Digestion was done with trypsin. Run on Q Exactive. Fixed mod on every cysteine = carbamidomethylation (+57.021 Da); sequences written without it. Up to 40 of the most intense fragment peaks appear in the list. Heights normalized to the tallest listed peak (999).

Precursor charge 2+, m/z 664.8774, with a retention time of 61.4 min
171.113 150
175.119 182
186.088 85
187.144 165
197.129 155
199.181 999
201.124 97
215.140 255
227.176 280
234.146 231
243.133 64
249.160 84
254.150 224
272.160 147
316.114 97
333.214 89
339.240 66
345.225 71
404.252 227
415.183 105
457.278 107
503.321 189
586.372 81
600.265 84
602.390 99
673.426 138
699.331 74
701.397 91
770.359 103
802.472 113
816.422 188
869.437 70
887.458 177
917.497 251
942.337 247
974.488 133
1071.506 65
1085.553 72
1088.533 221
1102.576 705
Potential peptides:
#1 IIGQDEAVVAVSK - 0.99
Elemental formula: C58H101N15O20 | Error: +4.1 ppm | Intensity explained: 55% | Cleavages seen: 9 of 12 | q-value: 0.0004 | Precursor neutral mass: 1327.740 Da | Residues whose order the peaks leave open: G3-Q4, S12-K13
Peak annotations: 171.11 -> IG internal; 186.09 -> GQ internal; 199.18 -> a2; 227.18 -> b2; 234.15 -> y2; 316.11 -> DEA internal; 333.21 -> y3; 404.25 -> y4; 415.18 -> DEAV internal; 503.32 -> y5; 602.39 -> y6; 673.43 -> y7; 802.47 -> y8; 917.50 -> y9; 1085.55 -> y11-NH3; 1102.58 -> y11